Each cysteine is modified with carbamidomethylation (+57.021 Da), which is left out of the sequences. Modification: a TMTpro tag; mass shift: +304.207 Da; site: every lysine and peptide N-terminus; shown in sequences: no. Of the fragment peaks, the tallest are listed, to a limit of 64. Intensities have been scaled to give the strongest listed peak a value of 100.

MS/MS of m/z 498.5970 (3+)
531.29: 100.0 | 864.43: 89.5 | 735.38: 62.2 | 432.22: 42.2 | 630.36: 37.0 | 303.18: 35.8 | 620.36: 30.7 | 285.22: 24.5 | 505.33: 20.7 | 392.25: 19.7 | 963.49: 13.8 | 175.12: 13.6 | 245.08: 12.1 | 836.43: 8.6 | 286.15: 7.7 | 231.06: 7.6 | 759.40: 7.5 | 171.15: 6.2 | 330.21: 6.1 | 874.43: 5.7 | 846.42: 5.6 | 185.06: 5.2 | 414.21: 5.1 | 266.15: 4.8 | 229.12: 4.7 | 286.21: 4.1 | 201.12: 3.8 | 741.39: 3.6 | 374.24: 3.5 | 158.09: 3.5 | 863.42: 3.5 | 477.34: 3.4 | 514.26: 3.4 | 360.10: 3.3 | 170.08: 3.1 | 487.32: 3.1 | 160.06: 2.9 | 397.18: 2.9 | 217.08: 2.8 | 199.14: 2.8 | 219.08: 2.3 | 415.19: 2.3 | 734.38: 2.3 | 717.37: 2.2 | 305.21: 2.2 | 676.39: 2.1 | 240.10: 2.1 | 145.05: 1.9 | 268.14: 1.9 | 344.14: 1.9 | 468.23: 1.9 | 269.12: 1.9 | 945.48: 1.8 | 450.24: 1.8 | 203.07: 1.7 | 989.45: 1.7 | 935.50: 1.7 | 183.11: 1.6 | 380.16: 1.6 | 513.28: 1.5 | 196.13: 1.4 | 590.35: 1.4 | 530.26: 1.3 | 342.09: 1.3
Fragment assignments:
y1 175.12
y2 303.18
y3 432.22
y4 531.29
y4^2 266.15
y5 630.36
y6 759.40
y7 874.43
y8 989.45
b1 392.25
b2 505.33
b3 620.36
b4 735.38
b5 864.43
b6 963.49
y1-NH3 158.09
y2-NH3 286.15
y3-H2O 414.21
y3-NH3 415.19
y4-H2O 513.28
y4-NH3 514.26
y6-H2O 741.39
b2-H2O 487.32
b4-H2O 717.37
b5-H2O 846.42
b6-H2O 945.48
a2 477.34
a5 836.43
a6 935.50
internal VV-CO 171.15
internal VV 199.14
internal ID-CO 201.12
internal DD-CO 203.07
internal DE-CO 217.08
internal ID 229.12
internal DD 231.06
internal DE 245.08
internal DDE-H2O 342.09
internal IDD 344.14
internal DDE 360.10
intact tag 305.21
Suggested sequence: SIDDEVVEQR [confident]
Modifications: only the fixed ones; Formula: C56[13C]7H105N15[15N]2O24; Calculated mass: 1492.7694 Da; Precursor error: -0.1 ppm; Explained intensity: 88%; Source protein: 5'-AMP-activated protein kinase catalytic subunit alpha-2 (Prkaa2, Q8BRK8); Precursor neutral mass: 1492.769 Da; Order taken from the database: none

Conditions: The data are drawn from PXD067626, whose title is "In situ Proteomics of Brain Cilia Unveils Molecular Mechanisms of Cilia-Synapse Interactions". In terms of species, the sample is from Mus musculus. Experimental condition: extract: streptavidin-enriched biotinylated proteins; fraction: fraction 1. Protease used: trypsin. Fragmentation | HCD.